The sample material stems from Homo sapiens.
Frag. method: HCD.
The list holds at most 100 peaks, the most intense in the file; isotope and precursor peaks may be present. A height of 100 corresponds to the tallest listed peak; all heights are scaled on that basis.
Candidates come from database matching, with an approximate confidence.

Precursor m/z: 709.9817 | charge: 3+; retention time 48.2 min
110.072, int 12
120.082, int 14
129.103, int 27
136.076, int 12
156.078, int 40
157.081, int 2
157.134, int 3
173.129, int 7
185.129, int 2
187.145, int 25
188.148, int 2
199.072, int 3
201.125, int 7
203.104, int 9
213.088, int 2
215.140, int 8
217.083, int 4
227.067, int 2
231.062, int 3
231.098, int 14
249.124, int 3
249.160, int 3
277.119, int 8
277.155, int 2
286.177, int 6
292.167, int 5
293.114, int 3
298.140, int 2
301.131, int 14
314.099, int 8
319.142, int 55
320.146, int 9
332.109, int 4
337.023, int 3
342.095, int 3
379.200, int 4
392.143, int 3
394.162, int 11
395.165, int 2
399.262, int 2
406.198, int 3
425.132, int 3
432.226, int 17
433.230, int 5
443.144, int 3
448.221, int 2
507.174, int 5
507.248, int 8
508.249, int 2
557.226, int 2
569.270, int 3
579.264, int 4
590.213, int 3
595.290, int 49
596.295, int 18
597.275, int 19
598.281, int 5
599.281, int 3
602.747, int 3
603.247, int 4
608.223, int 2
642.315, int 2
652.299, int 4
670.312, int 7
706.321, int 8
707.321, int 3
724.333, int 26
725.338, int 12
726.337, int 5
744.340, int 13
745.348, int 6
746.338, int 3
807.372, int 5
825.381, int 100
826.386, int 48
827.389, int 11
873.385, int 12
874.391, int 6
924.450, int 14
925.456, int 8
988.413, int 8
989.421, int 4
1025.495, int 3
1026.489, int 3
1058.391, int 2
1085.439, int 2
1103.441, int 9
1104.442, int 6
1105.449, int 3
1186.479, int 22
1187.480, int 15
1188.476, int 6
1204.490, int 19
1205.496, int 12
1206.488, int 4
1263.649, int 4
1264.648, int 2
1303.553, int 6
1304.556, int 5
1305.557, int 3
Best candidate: KYSSMFEDDTVTEYIYH
Estimated probability: 99%
Modified residues: none | Elemental formula: C96H134N20O33S | Stretches of unproven order: K1-Y2, S4-M5
Fragment assignments: 110.072: immonium H, 120.082: immonium F, 136.076: immonium Y, 156.078: y1, 157.081: y1 isotope, 173.129: int. TV-28, 199.072: int. DT-18, 201.125: int. TV, 203.104: int. TE-28, 213.088: int. TE-18, 217.083: int. DT, 231.062: int. DD, 231.098: int. TE, 249.124: int. FE-28, 249.160: int. YI-28, 277.119: int. FE, 277.155: int. YI, 292.167: b2, 293.114: int. EY, 301.131: y2-18, 314.099: int. DDT-18, 319.142: y2, 320.146: y2 isotope, 332.109: int. DDT, 379.200: b3, 394.162: int. TEY, 395.165: int. TEY isotope, 406.198: int. EYI, 432.226: y3, 433.230: y3 isotope, 448.221: b4-18, 507.174: int. FEDD, 507.248: int. TEYI, 508.249: int. TEYI isotope, 579.264: b5-18, 595.290: y4, 596.295: y4 isotope, 597.275: b5, 598.281: b5 isotope, 599.281: b5 2nd isotope, 602.747: b10(2+), 603.247: b10(2+) isotope, 706.321: y5-18, 707.321: y5-18 isotope, 724.333: y5, 725.338: y5 isotope, 726.337: y5 2nd isotope, 744.340: b6, 745.348: b6 isotope, 807.372: y6-18, 825.381: y6, 826.386: y6 isotope, 827.389: y6 2nd isotope, 873.385: b7, 874.391: b7 isotope, 924.450: y7, 925.456: y7 isotope, 988.413: b8, 989.421: b8 isotope, 1025.495: y8, 1026.489: y8 isotope, 1085.439: b9-18, 1103.441: b9, 1104.442: b9 isotope, 1105.449: b9 2nd isotope, 1186.479: b10-18, 1187.480: b10-18 isotope, 1188.476: b10-18 2nd isotope, 1204.490: b10, 1205.496: b10 isotope, 1303.553: b11, 1304.556: b11 isotope, 1305.557: b11 2nd isotope